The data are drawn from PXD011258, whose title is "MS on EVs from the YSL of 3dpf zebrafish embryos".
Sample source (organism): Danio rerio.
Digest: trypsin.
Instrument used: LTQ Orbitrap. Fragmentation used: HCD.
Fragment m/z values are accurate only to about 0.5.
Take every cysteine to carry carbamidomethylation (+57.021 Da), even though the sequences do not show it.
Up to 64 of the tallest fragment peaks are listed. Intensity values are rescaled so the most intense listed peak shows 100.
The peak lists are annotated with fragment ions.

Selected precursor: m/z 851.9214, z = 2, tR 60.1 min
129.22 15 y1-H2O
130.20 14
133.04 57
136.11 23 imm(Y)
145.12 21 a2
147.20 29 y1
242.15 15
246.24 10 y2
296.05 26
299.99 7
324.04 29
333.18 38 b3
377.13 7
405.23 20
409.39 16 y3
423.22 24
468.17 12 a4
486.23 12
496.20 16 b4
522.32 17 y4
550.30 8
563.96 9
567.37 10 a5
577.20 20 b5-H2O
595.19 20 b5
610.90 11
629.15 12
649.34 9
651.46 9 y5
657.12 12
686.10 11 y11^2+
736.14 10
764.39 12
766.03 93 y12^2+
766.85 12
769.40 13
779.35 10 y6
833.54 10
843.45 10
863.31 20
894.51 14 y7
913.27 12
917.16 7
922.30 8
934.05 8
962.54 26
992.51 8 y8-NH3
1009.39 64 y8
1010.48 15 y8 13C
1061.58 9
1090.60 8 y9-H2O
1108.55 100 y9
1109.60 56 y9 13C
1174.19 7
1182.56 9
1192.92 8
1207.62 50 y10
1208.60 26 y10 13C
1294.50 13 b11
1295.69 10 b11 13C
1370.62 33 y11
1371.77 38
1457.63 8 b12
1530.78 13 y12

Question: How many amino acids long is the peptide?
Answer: Residues: 14.

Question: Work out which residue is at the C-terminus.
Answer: That is lysine (K).

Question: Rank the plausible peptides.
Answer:
* TACYVVDDKELYVK: 99%